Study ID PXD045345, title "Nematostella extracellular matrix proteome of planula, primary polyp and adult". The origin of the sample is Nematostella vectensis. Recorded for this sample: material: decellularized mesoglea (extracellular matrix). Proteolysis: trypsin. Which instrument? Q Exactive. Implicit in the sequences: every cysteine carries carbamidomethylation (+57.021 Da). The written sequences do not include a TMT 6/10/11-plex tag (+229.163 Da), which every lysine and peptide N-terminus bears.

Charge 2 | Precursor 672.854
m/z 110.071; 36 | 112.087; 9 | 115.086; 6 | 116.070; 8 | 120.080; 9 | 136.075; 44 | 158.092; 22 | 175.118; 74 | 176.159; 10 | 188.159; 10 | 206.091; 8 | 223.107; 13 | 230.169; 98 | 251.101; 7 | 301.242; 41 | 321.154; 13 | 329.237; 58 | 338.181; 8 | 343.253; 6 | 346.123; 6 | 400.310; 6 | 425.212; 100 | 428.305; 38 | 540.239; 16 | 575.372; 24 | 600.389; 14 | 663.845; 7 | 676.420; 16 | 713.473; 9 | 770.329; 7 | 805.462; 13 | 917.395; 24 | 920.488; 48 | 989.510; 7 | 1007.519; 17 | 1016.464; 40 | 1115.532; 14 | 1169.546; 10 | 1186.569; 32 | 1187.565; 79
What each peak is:
| m/z | ion |
|---|---|
| 175.118 | y1 |
| 338.181 | y2 |
| 425.212 | y3 |
| 540.239 | y4 |
| 770.329 | y6 |
| 917.395 | y7 |
| 1016.464 | y8 |
| 329.237 | b1 |
| 428.305 | b2 |
| 575.372 | b3 |
| 676.420 | b4 |
| 805.462 | b5 |
| 920.488 | b6 |
| 1007.519 | b7 |
| 158.092 | y1-NH3 |
| 321.154 | y2-NH3 |
| 989.510 | b7-H2O |
| 301.242 | a1 |
| 400.310 | a2 |
| 663.845 | precursor-H2O++ |
| 223.107 | internal-SY-CO |
| 251.101 | internal-SY |
| 346.123 | internal-TED |
| 112.087 | imm(R-NH3) |
| 120.080 | imm(F) |
| 136.075 | imm(Y) |
| 230.169 | cleaved tag |
Plausible peptides:
- VVFTEDSYR	99%
Mods: only the fixed ones
Chemical formula: C58[13C]4H94N13[15N]O19
Calculated monoisotopic mass: 1343.6924 Da
Intensity explained: 76%
From protein: Uncharacterized protein (NEMVEDRAFT_v1g244133, A7SBH4)
Location: 85-93
Taxon: Nematostella vectensis
Measured neutral mass: 1343.693 Da